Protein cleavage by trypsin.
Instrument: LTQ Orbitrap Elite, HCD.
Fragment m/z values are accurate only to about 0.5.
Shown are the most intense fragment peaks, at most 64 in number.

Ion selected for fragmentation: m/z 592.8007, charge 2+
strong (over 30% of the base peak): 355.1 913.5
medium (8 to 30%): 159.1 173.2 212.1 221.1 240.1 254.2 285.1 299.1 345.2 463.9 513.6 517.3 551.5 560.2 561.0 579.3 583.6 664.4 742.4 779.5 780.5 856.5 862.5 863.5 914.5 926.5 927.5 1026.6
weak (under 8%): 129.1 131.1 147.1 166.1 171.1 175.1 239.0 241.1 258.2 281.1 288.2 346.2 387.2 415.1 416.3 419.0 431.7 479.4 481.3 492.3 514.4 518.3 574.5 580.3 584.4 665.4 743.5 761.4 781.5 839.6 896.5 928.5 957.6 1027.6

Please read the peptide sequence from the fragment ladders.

Precursor: m/z 592.8007; charge: 2+; neutral mass: 1183.587 Da.

y series, read from the C-terminus, starting from water plus a proton (19.018):
y1 147.1: +128.1 = K/Q
y3 345.2: +198.1 = perhaps P + T, or V + V (order unknown)
y4 492.3: +147.1 = F
y5 579.3: +87.0 = S
y6 742.4: +163.1 = Y
y7 856.5: +114.1 = N
y8 913.5: +57.0 = G
y9 1026.6: +113.1 = L/I
Remaining mass between the last y ion and MH+: 158.0 = perhaps A + S, or G + T (order unknown)

Sequence with mass gaps: [158.0]LGNYSF[198.1](K/Q). L stands for leucine or isoleucine, which have the same mass.

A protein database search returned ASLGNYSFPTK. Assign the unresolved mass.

The gap of 158.0 is AS, calculated 158.069.
The gap of 198.1 is PT, calculated 198.100.
Whole peptide: calculated 1183.587 Da, measured 1183.587.

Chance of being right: 99%
Peak labels: 129.1 -> y1-18, 131.1 -> a2, 147.1 -> y1, 159.1 -> b2, 254.2 -> b3-18, 345.2 -> y3, 492.3 -> y4, 579.3 -> y5, 580.3 -> y5 isotope, 742.4 -> y6, 743.5 -> y6 isotope, 856.5 -> y7, 896.5 -> y8-17, 913.5 -> y8, 914.5 -> y8 isotope, 1026.6 -> y9, 1027.6 -> y9 isotope